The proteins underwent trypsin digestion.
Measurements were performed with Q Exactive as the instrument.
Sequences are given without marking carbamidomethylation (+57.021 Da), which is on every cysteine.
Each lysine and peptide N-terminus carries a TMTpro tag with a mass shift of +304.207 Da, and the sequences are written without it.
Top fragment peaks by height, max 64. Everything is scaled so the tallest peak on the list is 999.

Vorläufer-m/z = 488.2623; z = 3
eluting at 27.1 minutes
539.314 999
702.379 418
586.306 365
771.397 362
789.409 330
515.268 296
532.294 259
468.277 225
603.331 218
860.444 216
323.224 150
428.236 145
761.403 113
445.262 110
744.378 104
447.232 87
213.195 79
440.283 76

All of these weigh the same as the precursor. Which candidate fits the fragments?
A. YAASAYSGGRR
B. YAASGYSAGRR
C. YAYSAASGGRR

YAYSAASGGRR, option C. Ion matches (b and y): 4 for A, 2 for B and 9 for C.

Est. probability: 99%
Fragment ions: 445.26 [y4] | 532.29 [y5] | 603.33 [y6] | 761.40 [y8] | 468.28 [b1] | 539.31 [b2] | 702.38 [b3] | 789.41 [b4] | 860.44 [b5] | 428.24 [y4-NH3] | 515.27 [y5-NH3] | 586.31 [y6-NH3] | 744.38 [y8-NH3] | 771.40 [b4-H2O] | 440.28 [a1]